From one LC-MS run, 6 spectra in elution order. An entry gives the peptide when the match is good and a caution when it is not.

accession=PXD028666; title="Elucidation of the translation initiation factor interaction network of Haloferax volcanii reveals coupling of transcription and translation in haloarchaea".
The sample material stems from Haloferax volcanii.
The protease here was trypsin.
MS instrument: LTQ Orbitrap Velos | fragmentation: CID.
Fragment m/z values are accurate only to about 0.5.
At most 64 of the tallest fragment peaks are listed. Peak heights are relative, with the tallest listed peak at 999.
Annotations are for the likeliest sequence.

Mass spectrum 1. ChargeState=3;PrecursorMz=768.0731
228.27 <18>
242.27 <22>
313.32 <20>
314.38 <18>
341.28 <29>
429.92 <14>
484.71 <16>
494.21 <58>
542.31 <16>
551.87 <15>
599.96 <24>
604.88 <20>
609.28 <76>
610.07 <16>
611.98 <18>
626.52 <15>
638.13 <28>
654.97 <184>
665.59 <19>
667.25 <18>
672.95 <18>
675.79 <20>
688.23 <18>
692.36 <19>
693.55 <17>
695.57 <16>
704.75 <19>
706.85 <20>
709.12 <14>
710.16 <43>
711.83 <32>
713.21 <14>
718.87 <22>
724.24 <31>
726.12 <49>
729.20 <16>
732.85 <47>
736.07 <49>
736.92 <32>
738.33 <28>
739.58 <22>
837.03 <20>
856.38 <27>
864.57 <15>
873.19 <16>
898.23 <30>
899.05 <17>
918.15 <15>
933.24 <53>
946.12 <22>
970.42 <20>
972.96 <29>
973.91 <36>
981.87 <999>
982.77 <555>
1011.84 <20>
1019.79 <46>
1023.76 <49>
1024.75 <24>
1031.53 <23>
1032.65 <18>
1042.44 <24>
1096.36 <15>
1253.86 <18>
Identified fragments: 242.27 = b3 | 341.28 = b4 | 654.97 = y20(3+) | 933.24 = y19(2+) | 981.87 = y20(2+) | 1031.53 = y10 | 1032.65 = y10 isotope
Peptide: LGAVPAMTTASEAAGKQGVESKAK
Assignment confidence: 90%
Backbone bonds with an ion: 4 of 23
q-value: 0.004
Source protein: Cobalt-precorrin 5A hydrolase (cbiG, A0A8T5CAB2)

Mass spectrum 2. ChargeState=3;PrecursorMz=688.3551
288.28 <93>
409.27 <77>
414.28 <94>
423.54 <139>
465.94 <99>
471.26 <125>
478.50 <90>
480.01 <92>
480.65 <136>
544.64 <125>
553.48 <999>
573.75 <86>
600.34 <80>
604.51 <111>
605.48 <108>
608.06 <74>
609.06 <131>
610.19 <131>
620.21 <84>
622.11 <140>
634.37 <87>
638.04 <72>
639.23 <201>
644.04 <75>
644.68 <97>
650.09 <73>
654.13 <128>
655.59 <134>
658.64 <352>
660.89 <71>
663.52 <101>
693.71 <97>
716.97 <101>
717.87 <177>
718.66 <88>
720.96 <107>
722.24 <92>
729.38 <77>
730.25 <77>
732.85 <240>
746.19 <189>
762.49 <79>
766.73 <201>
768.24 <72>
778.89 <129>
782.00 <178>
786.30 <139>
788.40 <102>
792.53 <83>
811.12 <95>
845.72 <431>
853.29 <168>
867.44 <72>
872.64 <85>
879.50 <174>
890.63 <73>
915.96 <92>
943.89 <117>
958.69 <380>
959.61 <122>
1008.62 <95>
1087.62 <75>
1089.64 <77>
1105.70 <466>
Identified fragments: 423.54 = b9(2+) | 478.50 = y4 | 480.01 = b10(2+) | 553.48 = y10(2+) | 610.19 = y11(2+) | 729.38 = b8-NH3 | 766.73 = y14(2+) | 792.53 = y7 | 845.72 = y16(2+) or b9 | 879.50 = y8 | 958.69 = b10 | 959.61 = b10 isotope | 1008.62 = y9 | 1087.62 = y10-H2O | 1105.70 = y10
Peptide: TSGKGTLTVLPESVNTEDSK
Assignment confidence: 90%
Backbone bonds with an ion: 7 of 19
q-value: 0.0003
Source protein: AbrB/MazE/SpoVT family DNA-binding domain-containing protein (FQA18_03420, A0A558GDY4)

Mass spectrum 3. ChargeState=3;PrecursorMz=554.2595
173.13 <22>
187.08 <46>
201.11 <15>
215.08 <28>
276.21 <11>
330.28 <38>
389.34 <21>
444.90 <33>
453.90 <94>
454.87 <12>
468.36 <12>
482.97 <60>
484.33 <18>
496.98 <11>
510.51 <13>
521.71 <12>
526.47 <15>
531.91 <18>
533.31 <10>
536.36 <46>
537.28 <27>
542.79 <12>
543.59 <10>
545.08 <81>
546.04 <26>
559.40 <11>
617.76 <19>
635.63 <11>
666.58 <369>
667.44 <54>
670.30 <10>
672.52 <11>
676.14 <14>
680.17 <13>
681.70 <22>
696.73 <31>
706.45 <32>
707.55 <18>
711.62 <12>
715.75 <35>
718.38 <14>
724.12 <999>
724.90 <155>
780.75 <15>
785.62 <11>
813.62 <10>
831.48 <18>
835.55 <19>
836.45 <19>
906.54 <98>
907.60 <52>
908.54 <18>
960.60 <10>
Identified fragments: 187.08 = a2 | 215.08 = b2 | 330.28 = b3 | 482.97 = y12(3+) | 666.58 = y11(2+) | 724.12 = y12(2+)
Peptide: TLDPWLEGDDGMRR
Assignment confidence: 75%
Also possible: something else 25%

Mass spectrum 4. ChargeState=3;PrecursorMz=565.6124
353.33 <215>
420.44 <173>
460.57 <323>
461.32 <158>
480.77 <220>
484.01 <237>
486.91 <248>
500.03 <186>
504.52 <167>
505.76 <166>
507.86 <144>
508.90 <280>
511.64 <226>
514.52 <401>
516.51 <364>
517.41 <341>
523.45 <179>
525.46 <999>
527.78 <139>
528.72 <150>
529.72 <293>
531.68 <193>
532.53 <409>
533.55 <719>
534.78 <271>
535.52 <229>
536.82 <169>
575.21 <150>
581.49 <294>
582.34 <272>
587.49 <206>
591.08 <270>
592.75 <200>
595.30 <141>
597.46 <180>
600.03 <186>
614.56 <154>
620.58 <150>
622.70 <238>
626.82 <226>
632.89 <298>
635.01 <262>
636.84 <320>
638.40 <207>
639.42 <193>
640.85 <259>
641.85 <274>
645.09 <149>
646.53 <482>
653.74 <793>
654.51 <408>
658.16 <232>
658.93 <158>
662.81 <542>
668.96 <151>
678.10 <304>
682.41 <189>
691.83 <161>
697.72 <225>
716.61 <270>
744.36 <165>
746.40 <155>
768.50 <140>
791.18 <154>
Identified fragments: 516.51 = b10-H2O(2+) | 525.46 = b10(2+) | 646.53 = y5 | 662.81 = y11(2+)
Peptide: EAGLSDVETFETIQR
Assignment confidence: 60%
Also possible: something else 40%

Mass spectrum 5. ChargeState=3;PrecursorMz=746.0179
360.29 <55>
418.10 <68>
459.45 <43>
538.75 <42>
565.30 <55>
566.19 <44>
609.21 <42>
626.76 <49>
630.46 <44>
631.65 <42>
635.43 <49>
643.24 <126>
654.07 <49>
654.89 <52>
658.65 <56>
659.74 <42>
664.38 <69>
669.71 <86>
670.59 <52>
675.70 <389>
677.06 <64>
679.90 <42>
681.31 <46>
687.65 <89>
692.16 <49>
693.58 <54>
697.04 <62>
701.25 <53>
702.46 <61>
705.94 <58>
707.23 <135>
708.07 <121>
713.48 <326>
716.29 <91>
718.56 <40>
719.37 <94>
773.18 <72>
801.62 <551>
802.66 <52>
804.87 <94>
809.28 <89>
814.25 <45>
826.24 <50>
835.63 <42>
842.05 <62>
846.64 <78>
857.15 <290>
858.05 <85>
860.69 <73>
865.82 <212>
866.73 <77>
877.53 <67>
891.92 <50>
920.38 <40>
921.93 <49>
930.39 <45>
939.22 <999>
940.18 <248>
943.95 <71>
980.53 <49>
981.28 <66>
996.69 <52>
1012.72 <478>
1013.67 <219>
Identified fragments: 360.29 = b3 | 565.30 = y5 | 643.24 = y11(2+) | 675.70 = y17(3+) | 707.23 = y12(2+) or y18-H2O(3+) | 713.48 = y18(3+) | 801.62 = y14(2+) | 865.82 = y15(2+) | 939.22 = y16(2+) | 1012.72 = y17(2+)
Peptide: VLM[+15.9949]FQGMEGYDDIRPGYTK
Assignment confidence: 99%
Backbone bonds with an ion: 7 of 18
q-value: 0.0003

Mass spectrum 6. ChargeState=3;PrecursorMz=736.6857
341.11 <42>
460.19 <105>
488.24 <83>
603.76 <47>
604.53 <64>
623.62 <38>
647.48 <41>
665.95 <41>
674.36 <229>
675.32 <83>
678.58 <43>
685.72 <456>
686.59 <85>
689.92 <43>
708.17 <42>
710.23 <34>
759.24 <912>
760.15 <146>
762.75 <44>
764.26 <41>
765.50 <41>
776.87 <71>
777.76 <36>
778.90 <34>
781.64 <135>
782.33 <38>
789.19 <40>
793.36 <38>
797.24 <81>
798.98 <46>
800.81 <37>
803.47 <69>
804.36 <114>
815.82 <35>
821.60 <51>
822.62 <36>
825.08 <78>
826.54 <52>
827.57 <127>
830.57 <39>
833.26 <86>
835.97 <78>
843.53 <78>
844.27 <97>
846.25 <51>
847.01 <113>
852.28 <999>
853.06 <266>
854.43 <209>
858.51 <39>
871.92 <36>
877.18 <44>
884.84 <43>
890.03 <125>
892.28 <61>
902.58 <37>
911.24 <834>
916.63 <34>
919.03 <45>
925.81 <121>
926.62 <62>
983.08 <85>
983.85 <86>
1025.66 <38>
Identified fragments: 488.24 = b4-H2O | 674.36 = b5-H2O | 675.32 = b5-H2O isotope | 685.72 = y13(2+) | 759.24 = y14(2+) | 852.28 = y15(2+) | 925.81 = y16(2+) | 983.08 = y17(2+)
Peptide: ENDFWFYEGAAQFVTGKKA
Assignment confidence: 90%
Backbone bonds with an ion: 5 of 18
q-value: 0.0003
Source protein: Uncharacterized protein (JK351_05140, A0A8T5CY16)